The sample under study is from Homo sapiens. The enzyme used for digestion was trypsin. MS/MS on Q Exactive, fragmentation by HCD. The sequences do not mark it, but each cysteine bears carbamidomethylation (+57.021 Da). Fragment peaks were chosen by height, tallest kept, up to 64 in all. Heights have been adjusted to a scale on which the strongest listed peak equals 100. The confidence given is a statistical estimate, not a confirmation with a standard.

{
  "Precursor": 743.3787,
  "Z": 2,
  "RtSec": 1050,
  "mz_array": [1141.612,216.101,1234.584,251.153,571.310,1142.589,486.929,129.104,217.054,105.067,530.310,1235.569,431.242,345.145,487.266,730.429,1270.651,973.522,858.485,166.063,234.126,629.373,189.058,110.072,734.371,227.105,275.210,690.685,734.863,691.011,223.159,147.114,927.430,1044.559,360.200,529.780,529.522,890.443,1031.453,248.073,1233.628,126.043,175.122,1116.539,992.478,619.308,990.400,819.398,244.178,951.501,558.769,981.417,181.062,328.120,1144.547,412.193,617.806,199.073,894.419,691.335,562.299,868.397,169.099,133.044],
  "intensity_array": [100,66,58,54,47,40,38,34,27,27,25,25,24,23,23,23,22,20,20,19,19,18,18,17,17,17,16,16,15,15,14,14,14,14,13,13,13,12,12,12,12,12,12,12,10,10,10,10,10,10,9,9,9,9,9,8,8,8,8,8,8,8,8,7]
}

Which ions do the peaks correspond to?
175.122 (y1), 360.200 (y3), 431.242 (y4), 530.310 (y5), 629.373 (y6), 730.429 (y7), 858.485 (y8), 973.522 (y9), 487.266 (y9(2+)), 1044.559 (y10), 1141.612 (y11), 571.310 (y11(2+)), 1270.651 (y12), 216.101 (b2), 345.145 (b3), 562.299 (y11-H2O(2+)), 199.073 (b2-NH3), 328.120 (b3-NH3), 734.371 (precursor-H2O(2+)), 734.863 (precursor-NH3(2+)), 169.099 (internal PA), 227.105 (internal EP)

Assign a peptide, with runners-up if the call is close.
SQEPADQTVVAGQR (high)

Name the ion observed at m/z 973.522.
That peak, m/z 973.522, is y9: the last 9 residues (DQTVVAGQR), charge 1+.

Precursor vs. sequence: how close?
Expected m/z 743.3682; deviation +14.1 ppm.